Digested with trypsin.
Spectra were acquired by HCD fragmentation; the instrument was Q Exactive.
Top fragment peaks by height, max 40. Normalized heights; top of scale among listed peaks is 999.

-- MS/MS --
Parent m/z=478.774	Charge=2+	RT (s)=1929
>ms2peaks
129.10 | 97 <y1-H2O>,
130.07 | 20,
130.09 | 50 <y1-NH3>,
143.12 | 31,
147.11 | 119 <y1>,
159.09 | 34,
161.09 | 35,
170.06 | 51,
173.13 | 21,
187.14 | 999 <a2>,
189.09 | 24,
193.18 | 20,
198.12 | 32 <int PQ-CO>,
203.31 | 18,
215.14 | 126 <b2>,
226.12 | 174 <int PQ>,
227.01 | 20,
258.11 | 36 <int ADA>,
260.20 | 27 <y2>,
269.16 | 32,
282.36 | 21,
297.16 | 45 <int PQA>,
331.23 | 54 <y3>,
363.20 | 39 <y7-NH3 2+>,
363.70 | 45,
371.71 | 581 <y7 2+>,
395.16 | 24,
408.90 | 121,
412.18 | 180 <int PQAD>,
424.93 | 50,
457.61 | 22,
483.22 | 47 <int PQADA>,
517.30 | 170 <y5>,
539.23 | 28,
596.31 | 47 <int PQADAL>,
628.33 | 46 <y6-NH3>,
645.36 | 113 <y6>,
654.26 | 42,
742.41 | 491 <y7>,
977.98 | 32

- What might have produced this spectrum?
  TLPQADALK, 99%

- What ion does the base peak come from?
  That peak, m/z 187.14, is a2: the first 2 residues (TL), charge 1+, minus CO.